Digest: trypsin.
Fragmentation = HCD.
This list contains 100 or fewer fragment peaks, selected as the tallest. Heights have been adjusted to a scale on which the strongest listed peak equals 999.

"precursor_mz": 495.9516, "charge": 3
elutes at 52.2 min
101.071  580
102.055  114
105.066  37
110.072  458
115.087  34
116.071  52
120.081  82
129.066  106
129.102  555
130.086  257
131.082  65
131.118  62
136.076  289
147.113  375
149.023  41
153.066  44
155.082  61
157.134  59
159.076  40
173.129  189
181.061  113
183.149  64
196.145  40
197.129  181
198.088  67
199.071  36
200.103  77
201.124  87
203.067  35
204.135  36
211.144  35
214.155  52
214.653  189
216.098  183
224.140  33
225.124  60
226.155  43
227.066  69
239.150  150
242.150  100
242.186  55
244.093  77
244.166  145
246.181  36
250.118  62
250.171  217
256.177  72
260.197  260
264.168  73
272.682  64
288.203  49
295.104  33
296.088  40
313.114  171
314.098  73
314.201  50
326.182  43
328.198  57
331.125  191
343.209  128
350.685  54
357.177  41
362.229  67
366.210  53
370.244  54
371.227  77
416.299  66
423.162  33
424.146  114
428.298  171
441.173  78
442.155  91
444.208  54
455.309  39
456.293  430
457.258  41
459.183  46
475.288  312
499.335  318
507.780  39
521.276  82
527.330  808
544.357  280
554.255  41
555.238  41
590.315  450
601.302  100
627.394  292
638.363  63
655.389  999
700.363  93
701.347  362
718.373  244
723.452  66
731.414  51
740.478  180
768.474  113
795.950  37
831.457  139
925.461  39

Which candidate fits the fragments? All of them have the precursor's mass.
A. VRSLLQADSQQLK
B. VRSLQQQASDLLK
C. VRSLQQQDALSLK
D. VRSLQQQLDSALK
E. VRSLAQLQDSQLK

VRSLAQLQDSQLK (E).

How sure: high
Peak annotations:
147.113,y1
260.197,y2
475.288,y4
590.315,y5
718.373,y6
831.457,y7
256.177,b2
343.209,b3
456.293,b4
527.330,b5
264.168,b5++
655.389,b6
328.198,b6++
768.474,b7
129.102,y1-H2O
130.086,y1-NH3
242.186,y2-H2O
370.244,y3-H2O
371.227,y3-NH3
700.363,y6-H2O
701.347,y6-NH3
350.685,y6-H2O++
239.150,b2-NH3
120.081,b2-NH3++
326.182,b3-NH3
638.363,b6-NH3
428.298,a4
499.335,a5
627.394,a6
740.478,a7
173.129,int SL-CO
198.088,int SQ-H2O
200.103,int AQ
201.124,int SL
203.067,int DS
214.155,int QL-CO
216.098,int SQ
242.150,int QL
244.093,int QD
313.114,int QDS-H2O
331.125,int QDS
357.177,int LQD
444.208,int LQDS
459.183,int QDSQ
101.071,Q immonium